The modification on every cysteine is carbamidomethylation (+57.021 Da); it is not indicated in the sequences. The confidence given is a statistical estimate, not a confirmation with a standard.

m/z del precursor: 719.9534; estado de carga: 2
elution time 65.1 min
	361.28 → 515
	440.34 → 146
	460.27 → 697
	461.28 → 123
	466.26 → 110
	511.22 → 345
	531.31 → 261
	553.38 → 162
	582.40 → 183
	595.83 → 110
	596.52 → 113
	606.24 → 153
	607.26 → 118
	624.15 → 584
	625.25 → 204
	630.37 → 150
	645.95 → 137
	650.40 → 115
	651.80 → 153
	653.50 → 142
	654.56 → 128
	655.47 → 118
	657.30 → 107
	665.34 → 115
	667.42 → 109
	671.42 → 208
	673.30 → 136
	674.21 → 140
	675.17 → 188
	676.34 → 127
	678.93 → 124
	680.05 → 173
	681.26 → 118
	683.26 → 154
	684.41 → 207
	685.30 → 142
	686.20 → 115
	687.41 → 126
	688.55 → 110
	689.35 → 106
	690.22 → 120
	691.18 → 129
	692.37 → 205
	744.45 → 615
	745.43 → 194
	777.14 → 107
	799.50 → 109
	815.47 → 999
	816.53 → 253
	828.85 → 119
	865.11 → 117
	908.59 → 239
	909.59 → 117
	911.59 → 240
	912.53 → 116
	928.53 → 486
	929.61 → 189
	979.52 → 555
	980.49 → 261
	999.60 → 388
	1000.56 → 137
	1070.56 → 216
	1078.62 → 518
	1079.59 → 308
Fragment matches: y3 +TLK at 361.28 | y4 +V at 460.27 | y5 +A at 531.31 | y6 +V at 630.37 | y7 +N at 744.45 | y8 +A at 815.47 | y9 +L at 928.53 | y10 +A at 999.60 | y11 +A at 1070.56 | b5 at 440.34 | b6 +A at 511.22 | b10 at 908.59 | b11 +A at 979.52 | b12 +V at 1078.62 | y4 isotope at 461.28 | y7 isotope at 745.43 | y8 isotope at 816.53 | b10 isotope at 909.59 | y9 isotope at 929.61 | b11 isotope at 980.49 | y10 isotope at 1000.56 | b12 isotope at 1079.59
Sequences that fit: {"LLAAAALANVAVTLK": "99%"}
Mods: none | Calculated monoisotopic mass: 1437.8919 Da | Precursor error: +0.2 ppm | Cleavages seen: 9 of 14 | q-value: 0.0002 | Measured neutral mass: 1437.892 Da | Order not shown by the fragments: L1-A4, T13-K15

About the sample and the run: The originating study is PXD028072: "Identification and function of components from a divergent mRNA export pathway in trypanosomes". The sample analysed here came from Trypanosoma cruzi Dm28c. Experimental condition: strain: Dm28c; genotype: wild type. Proteolytic enzyme: trypsin. Mass spectrometer used: LTQ Orbitrap XL ETD. Low-resolution MS/MS; allow 0.5 m/z on fragment masses.